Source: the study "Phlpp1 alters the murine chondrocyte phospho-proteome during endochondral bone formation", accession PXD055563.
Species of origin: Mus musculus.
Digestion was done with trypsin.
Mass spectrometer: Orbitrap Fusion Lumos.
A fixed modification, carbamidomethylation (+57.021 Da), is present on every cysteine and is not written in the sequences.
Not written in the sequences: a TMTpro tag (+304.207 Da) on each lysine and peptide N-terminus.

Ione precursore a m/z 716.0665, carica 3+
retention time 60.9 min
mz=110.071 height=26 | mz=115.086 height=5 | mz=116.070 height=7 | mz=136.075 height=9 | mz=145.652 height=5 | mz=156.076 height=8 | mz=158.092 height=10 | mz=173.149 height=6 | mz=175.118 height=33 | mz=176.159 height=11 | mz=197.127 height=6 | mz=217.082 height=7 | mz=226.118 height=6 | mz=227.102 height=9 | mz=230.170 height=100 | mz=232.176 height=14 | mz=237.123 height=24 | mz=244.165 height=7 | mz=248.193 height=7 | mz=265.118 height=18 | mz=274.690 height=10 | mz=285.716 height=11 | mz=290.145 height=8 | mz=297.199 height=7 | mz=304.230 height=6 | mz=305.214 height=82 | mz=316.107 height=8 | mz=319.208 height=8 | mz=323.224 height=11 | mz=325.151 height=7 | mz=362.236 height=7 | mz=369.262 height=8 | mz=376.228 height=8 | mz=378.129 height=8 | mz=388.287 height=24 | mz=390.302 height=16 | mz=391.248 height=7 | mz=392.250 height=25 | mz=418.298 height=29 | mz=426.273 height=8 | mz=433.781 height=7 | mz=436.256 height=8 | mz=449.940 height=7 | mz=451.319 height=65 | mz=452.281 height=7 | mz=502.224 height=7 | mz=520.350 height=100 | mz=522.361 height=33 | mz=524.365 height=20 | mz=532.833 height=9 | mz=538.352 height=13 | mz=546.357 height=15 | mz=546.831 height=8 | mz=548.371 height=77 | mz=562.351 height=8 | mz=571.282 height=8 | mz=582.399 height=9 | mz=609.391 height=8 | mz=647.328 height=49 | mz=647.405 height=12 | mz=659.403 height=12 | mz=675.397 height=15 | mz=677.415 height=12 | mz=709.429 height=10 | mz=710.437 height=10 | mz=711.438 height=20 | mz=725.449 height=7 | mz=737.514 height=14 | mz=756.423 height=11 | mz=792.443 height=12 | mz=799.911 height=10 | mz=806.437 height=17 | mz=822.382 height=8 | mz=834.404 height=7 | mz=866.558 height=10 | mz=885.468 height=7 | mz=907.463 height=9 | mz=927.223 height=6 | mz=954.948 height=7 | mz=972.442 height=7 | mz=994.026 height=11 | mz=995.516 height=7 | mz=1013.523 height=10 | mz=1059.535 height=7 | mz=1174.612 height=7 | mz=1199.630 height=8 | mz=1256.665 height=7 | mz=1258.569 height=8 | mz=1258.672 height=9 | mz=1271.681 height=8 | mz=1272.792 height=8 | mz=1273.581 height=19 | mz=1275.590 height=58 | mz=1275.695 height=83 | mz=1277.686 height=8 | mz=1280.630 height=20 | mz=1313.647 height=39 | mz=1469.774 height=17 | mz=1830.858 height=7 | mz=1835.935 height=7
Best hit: KEPEFDDEPK, secure
Modified residues: only the fixed ones; Backbone bonds with an ion: 8 of 9; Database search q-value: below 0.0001; From protein: Thyroid hormone receptor-associated protein 3 (Thrap3, Q569Z6); Residues: 439-448; Observed mass: 2145.178 Da
Peak annotations:
- y_2++, 274.690
- cleaved tag, 305.214
- b_1++, 369.262
- b_2++, 433.781
- y_1, 451.319
- b_4++, 546.831
- y_2, 548.371
- y_3-H2O, 659.403
- y_3, 677.415
- b_1, 737.514
- y_4, 792.443
- b_8++, 799.911
- b_2, 866.558
- y_5, 907.463
- y_8, 1280.630
- b_7, 1469.774